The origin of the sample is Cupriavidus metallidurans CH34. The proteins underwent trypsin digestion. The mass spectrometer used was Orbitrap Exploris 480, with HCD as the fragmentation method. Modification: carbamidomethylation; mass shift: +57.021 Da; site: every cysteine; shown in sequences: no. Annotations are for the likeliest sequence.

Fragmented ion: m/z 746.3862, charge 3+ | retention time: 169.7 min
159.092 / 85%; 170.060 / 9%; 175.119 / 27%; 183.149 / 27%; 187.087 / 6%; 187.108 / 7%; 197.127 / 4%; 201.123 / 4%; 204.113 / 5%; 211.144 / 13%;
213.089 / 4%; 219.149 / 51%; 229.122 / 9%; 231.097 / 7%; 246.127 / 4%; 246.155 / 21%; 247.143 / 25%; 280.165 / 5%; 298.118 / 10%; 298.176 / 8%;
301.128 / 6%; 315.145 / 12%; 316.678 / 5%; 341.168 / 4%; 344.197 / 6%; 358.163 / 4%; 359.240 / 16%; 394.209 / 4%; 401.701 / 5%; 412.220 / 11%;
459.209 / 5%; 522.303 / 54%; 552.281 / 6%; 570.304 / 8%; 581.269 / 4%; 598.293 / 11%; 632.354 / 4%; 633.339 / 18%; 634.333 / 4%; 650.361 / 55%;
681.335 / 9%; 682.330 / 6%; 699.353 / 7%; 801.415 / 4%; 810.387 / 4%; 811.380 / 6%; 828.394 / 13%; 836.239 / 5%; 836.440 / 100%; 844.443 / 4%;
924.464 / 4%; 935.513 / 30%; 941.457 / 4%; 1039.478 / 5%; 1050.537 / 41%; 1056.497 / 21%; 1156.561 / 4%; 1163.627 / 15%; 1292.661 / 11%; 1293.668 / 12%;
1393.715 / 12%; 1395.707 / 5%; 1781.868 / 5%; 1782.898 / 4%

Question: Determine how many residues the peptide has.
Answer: It has 18 residues.

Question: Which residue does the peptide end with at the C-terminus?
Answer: Arginine (R).

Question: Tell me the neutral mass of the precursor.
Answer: In daltons, 2236.137, from (m/z − 1.00728) × 3.

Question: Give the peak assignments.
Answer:
ion	m/z
imm W	159.092
y1	175.119
PI-28 internal	183.149
IS internal	201.123
PI internal	211.144
TE-18 internal	213.089
a2	219.149
TE internal	231.097
y2	246.155
b2	247.143
PIS-18 internal	280.165
PIS internal	298.176
NW internal	301.128
WQ internal	315.145
b3	344.197
ELD internal	358.163
y3	359.240
PISN internal	412.220
TELD internal	459.209
y4	522.303
y5-17	633.339
y5	650.361
y6	836.440
b7	844.443
y7	935.513
y8	1050.537
y9	1163.627
y10	1292.661
y10 isotope	1293.668
y11	1393.715

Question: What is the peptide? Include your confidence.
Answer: {"VFPISNWTELDVWQYIAR": "99%"}